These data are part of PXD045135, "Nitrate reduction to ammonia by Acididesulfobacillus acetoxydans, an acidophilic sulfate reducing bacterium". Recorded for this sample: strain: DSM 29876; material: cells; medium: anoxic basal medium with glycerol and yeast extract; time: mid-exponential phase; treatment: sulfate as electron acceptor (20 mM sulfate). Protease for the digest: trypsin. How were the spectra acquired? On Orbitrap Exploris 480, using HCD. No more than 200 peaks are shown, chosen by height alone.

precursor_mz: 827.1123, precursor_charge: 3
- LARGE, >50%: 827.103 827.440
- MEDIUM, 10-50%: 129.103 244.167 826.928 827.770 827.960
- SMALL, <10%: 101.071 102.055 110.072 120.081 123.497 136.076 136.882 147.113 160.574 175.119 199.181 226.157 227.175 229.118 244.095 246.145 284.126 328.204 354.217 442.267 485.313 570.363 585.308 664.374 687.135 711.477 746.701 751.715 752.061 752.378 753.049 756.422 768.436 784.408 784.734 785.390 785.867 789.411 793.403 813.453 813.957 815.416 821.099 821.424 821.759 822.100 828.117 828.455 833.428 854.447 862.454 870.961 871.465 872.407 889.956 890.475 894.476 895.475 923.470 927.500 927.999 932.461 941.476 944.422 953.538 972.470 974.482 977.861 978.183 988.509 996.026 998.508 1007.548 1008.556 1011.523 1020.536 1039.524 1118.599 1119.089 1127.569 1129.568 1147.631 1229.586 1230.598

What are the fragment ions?
m/z 147.113: y1
m/z 244.167: y2
m/z 485.313: y4
m/z 711.477: y6
m/z 570.363: y10^2
m/z 756.422: y14^2
m/z 813.453: y16^2
m/z 870.961: y17^2
m/z 927.500: y18^2
m/z 996.026: y19^2
m/z 227.175: b2
m/z 854.447: b7
m/z 1039.524: b10
m/z 941.476: b18^2
m/z 1118.599: b21^2
m/z 129.103: y1-H2O
m/z 226.157: y2-H2O
m/z 354.217: y3-H2O
m/z 862.454: y17-NH3^2
m/z 932.461: b18-H2O^2
m/z 199.181: a2
m/z 1011.523: a10
m/z 821.099: parent-H2O^3
m/z 101.071: imm Q
m/z 102.055: imm E
m/z 110.072: imm H
m/z 120.081: imm F
m/z 813.957: y16^2 isotope
m/z 871.465: y17^2 isotope
m/z 927.999: y18^2 isotope

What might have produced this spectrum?
LLFDHIDGGAGEDATQKILLQPK (0.99)

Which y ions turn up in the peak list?
y1, y2, y4, y6, y10, y14, y16, y17, y18 and y19.

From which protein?
HTH-type transcriptional repressor PurR (DEACI_1594, A0A8S0WXG1), residues 302 to 324.

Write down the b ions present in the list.
b2, b7, b10, b18 and b21.